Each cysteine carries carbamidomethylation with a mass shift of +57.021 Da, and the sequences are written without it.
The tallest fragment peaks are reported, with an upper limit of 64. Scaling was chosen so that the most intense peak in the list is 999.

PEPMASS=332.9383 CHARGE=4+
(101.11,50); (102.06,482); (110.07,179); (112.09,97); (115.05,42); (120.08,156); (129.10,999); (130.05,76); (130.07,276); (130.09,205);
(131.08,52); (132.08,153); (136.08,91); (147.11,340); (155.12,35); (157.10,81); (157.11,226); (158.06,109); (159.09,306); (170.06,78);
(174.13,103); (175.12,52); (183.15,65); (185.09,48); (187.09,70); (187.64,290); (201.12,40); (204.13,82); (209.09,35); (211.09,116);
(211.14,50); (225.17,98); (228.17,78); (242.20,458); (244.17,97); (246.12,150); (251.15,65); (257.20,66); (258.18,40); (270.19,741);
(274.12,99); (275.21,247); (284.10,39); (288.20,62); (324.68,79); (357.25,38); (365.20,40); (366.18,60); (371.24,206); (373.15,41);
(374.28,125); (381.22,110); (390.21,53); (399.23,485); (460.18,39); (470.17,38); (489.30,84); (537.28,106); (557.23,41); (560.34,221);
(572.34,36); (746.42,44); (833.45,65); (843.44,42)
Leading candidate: RIEPSWADVKK (0.50); RLEPSWADVKK (0.50)
Leucine and isoleucine cannot be told apart here.
Labelled peaks under the best match:
101.11  imm(K)
102.06  imm(E)
112.09  imm(R-NH3)
129.10  y1-H2O
130.09  y1-NH3
147.11  y1
157.10  int. PS-CO
159.09  imm(W)
185.09  int. PS
187.64  y3++
228.17  int. VK
242.20  a2
246.12  int. SW-CO
257.20  y2-H2O
258.18  y2-NH3
270.19  b2
274.12  int. SW
275.21  y2
357.25  y3-NH3
365.20  y6-NH3++
371.24  a3
373.15  int. WAD
374.28  y3
381.22  b3-H2O
399.23  b3
460.18  int. SWAD
489.30  y4
557.23  int. PSWAD
560.34  y5
746.42  y6
833.45  y7

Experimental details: Organisms in this study: Aedes aegypti and Dengue virus. The enzyme used for digestion was trypsin.